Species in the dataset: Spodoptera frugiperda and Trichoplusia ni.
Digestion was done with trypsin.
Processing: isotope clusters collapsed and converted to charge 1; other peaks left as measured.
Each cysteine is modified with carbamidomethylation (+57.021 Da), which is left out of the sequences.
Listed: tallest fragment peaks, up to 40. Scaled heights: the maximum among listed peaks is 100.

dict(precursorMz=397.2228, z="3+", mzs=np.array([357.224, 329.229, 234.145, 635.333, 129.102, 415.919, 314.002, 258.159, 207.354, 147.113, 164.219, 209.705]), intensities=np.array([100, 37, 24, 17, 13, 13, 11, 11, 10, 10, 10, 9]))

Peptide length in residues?
It has 11 residues.

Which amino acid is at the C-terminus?
Lysine (K)

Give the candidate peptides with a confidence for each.
#1 RTVPTSNSISK (confidence 99%)

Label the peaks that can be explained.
{"b3": 357.22, "a3": 329.23, "y2": 234.15, "y6": 635.33, "y1-H2O": 129.10, "b2": 258.16, "y1": 147.11}

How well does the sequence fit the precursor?
That is an error of +0.3 ppm, since the calculated m/z is 397.2227.

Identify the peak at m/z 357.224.
m/z: 357.224 | Ion: b3 | Description: the first 3 residues (RTV), charge 1+